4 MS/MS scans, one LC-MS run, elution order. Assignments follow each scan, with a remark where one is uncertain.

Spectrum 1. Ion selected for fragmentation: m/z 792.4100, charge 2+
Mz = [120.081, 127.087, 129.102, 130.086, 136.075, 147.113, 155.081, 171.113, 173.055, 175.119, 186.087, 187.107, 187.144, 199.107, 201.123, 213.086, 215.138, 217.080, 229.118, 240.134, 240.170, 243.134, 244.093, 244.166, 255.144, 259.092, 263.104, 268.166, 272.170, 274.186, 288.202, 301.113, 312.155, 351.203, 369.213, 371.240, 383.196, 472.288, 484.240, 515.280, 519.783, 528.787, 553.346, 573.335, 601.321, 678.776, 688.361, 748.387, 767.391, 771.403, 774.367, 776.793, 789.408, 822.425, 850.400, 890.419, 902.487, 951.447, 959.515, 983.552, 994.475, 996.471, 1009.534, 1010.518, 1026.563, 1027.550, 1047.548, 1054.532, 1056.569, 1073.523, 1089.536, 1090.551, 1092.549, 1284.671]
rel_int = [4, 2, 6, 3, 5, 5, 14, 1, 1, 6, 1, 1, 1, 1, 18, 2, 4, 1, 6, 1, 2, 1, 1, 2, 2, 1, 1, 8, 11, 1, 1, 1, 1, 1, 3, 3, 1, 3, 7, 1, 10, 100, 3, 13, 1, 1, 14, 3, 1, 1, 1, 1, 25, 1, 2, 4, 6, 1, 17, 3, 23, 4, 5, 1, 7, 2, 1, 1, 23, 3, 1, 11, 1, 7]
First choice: (ac)-EKDIPGLTDTTVPR 95%
Modified residues: acetylation on the N-terminus; Cleavages seen: 11 of 13
Explained peaks: 127.087 (int. PG-CO) | 155.081 (int. PG) | 171.113 (int. GL) | 175.119 (y1+) | 187.144 (int. LT-CO) | 201.123 (int. TV) | 215.138 (int. LT) | 217.080 (int. TD) | 229.118 (int. DI) | 255.144 (y2-NH3+) | 268.166 (int. IPG) | 272.170 (y2+) | 369.213 (int. PGLT) | 371.240 (y3+) | 472.288 (y4+) | 484.240 (int. PGLTD) | 519.783 (y10-H2O++) | 528.787 (y10++) | 573.335 (y5+) | 688.361 (y6+) | 771.403 (y7-H2O+) | 789.408 (y7+) | 902.487 (y8+) | 959.515 (y9+) | 994.475 (b9-NH3+) | 1056.569 (y10+) | 1284.671 (y12+)

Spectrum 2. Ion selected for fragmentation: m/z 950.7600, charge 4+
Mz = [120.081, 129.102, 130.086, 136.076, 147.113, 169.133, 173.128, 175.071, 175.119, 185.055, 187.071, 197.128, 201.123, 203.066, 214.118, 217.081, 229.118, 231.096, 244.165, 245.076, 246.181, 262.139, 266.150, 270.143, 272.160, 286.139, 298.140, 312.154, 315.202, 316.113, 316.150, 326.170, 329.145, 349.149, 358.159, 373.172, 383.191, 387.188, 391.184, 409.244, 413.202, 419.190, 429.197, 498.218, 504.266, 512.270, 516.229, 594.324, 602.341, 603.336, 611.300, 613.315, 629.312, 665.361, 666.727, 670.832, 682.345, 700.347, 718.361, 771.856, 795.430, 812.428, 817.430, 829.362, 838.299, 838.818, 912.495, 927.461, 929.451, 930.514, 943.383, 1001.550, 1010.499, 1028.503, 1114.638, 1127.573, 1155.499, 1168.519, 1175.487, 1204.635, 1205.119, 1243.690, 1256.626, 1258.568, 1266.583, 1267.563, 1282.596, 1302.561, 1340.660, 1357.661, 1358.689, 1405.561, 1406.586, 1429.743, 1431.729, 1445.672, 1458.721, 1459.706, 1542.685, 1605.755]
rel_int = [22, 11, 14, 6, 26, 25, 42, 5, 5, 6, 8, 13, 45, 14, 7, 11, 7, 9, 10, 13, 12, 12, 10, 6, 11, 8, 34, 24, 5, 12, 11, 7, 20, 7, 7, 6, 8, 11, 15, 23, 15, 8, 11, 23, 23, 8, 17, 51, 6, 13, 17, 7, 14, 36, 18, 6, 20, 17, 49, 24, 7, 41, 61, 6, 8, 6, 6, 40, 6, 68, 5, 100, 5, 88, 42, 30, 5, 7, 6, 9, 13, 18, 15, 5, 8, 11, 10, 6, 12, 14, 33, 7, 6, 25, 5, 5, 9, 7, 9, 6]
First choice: (carb)-KITVVGVGAVGMAC(cam)AISILMKDLADELALVDVIEDK 70% / KITVVGVGAVGMAC(cam)AISILMK(carb)DLADELALVDVIEDK 15% / K(carb)ITVVGVGAVGMAC(cam)AISILMKDLADELALVDVIEDK 5%
These differ only in where the modification sits.
Explained peaks (first sequence): 129.102 (y1-H2O+) | 130.086 (y1-NH3+) | 147.113 (y1+) | 214.118 (int. GVG) | 262.139 (y2+) | 272.160 (int. AIS) | 316.113 (int. ADE) | 358.159 (int. DEL) | 373.172 (y3-H2O+) | 391.184 (y3+) | 429.197 (int. LADE) | 504.266 (y4+) | 603.336 (y5+) | 700.347 (y6-H2O+) | 718.361 (y6+) | 817.430 (y7+) | 912.495 (y8-H2O+) | 930.514 (y8+) | 1001.550 (y9+) | 1114.638 (y10+) | 1243.690 (y11+) | 1358.689 (y12+) | 1429.743 (y13+)

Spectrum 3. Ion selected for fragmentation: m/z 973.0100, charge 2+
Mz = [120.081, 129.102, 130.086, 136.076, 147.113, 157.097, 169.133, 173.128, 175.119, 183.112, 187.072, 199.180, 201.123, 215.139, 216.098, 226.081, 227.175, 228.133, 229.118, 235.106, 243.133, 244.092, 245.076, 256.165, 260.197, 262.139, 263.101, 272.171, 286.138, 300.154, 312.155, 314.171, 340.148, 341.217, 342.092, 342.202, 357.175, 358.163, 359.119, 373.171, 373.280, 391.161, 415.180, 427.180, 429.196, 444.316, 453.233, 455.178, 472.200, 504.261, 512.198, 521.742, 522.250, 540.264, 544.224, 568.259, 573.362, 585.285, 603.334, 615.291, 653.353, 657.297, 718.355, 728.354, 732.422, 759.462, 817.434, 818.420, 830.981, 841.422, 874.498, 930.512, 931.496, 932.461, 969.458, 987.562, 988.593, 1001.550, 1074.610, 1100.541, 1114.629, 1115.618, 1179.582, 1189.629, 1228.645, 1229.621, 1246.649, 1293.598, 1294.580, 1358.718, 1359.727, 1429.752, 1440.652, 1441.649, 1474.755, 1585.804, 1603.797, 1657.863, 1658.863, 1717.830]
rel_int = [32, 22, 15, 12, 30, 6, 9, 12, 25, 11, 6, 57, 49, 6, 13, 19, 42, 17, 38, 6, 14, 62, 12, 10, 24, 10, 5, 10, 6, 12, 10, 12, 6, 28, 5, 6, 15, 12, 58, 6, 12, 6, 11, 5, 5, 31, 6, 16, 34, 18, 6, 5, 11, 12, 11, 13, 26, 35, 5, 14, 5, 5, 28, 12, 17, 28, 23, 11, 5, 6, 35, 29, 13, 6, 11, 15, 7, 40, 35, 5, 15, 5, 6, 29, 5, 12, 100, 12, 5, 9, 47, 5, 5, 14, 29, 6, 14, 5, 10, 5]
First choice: LLNEDLGDSLDSVEALLK selected as M+1 90%
Modified residues: none; Cleavages seen: 15 of 17
Explained peaks: 129.102 (y1-H2O+) | 130.086 (y1-NH3+) | 147.113 (y1+) | 199.180 (a2+) | 227.175 (b2+) | 260.197 (y2+) | 286.138 (int. DLG) | 300.154 (int. VEA) | 314.171 (int. EAL) | 340.148 (int. EDL-H2O) | 341.217 (b3+) | 357.175 (int. LNE) | 358.163 (int. EDL) | 359.119 (int. NED) | 373.171 (int. LGDS) | 373.280 (y3+) | 415.180 (int. EDLG) | 444.316 (y4+) | 453.233 (b4-NH3+) | 472.200 (int. LNED) | 568.259 (b5-NH3+) | 573.362 (y5+) | 585.285 (b5+) | 759.462 (y7+) | 874.498 (y8+) | 987.562 (y9+) | 1074.610 (y10+) | 1189.629 (y11+) | 1228.645 (y12-H2O+) | 1229.621 (y12-NH3+) | 1246.649 (y12+) | 1359.727 (y13+) | 1474.755 (y14+) | 1585.804 (y15-H2O+) | 1603.797 (y15+) | 1717.830 (y16+)

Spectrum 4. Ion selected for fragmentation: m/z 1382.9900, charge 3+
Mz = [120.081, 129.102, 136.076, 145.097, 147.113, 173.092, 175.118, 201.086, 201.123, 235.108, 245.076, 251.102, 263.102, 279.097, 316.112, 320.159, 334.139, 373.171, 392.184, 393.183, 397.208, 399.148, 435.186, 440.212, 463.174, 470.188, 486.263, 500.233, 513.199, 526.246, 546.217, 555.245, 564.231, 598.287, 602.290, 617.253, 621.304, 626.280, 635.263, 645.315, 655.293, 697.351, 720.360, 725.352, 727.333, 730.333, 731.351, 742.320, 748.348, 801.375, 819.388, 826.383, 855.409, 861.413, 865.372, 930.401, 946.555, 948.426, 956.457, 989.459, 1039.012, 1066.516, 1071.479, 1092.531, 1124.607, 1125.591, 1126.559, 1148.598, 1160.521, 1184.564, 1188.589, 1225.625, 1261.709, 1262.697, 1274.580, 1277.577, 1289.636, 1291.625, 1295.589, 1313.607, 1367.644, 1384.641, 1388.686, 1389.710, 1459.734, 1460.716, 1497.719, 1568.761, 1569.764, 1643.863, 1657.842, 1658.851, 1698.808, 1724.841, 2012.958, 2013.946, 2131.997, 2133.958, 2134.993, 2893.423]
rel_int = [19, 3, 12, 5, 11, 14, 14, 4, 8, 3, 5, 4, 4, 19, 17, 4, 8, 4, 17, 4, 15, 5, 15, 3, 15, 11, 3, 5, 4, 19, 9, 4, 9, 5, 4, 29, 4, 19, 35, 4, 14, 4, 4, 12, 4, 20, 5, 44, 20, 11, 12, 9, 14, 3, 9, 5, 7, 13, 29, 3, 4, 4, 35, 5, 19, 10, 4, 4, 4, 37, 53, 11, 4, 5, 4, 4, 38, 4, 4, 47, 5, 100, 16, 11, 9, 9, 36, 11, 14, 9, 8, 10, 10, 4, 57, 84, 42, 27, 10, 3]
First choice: FYYEILN(deam)SPEKAC(cam)SLAKTAFDEAIAELDTLSEESYK 50% / FYYEILNSPEKAC(cam)SLAKTAFDEAIAELDTLSEESYK selected as M+1 40%
A deamidated peptide is hard to tell from a heavier isotope of the unmodified one.
Explained peaks (first sequence): 120.081 (immonium F) | 129.102 (y1-H2O+) | 136.076 (immonium Y) | 145.097 (int. TA-CO) | 147.113 (y1+) | 173.092 (int. TA) | 201.086 (int. EA) | 201.123 (int. SL) | 235.108 (int. FD-CO) | 245.076 (int. DE) | 251.102 (int. SY) | 263.102 (int. FD) | 316.112 (int. DEA) | 320.159 (int. TAF) | 334.139 (int. AFD) | 397.208 (y3+) | 435.186 (int. TAFD) | 526.246 (y4+) | 655.293 (y5+) | 742.320 (y6+) | 855.409 (y7+) | 956.457 (y8+) | 1071.479 (y9+) | 1184.564 (y10+) | 1295.589 (y11-H2O+) | 1313.607 (y11+) | 1367.644 (b11-H2O+) | 1384.641 (y12+) | 1497.719 (y13+) | 1568.761 (y14+) | 1569.764 (y14+ M+1) | 2012.958 (y18-H2O+) | 2013.946 (y18-H2O+ M+1) | 2131.997 (y19+)

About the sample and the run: Organism of origin: Homo sapiens. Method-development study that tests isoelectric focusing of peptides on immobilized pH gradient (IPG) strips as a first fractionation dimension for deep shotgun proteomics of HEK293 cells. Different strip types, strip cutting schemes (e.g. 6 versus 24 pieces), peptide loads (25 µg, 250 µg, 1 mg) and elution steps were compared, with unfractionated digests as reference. Experimental condition: run type: fraction series; strain: HEK293; material: cells; dose: 250 µg peptide; fraction: 01. Fragmentation method: HCD.